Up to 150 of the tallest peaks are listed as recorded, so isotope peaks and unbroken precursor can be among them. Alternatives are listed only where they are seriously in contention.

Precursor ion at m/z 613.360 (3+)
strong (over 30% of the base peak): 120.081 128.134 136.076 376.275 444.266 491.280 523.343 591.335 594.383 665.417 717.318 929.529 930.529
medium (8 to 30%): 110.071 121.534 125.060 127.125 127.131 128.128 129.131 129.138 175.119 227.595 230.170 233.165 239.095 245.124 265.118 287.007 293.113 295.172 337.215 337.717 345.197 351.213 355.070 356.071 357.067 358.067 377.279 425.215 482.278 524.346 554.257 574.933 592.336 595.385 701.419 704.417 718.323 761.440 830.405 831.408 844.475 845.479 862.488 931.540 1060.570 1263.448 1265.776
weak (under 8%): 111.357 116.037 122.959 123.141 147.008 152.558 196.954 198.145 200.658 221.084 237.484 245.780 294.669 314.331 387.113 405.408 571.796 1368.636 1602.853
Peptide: (+229.16)-FNPILDMLAAFK(+229.16)
Confidence in the match: very strong, 99%
Formula: C82[13C]8H142N16[15N]2O20S; Theoretical neutral mass: 1837.0578 Da; Matched intensity: 49%; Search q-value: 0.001; From protein: Phosphorylase b kinase regulatory subunit beta (Phkb, Q7TSH2); Protein's organism: Mus musculus; Precursor neutral mass: 1837.058 Da
Annotated peaks: 120.081 imm(F), 127.125 reporter, 127.131 reporter, 128.128 reporter, 128.134 reporter, 129.131 reporter, 129.138 reporter, 230.170 tag ion, 376.275 y1, 377.279 y1 iso1, 491.280 b2, 523.343 y2, 524.346 y2 iso1, 594.383 y3, 595.385 y3 iso1, 665.417 y4, 701.419 b4, 929.529 b6, 930.529 b6 iso1, 931.540 b6 iso2, 1060.570 b7

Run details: In terms of species, the sample is from Mus musculus. Recorded for this sample: strain: C57BL/6N; sex: male and female mixed in TMT set. Peptides were generated by digestion with trypsin. The mass spectrometer used was Orbitrap Exploris 240, with HCD as the fragmentation method.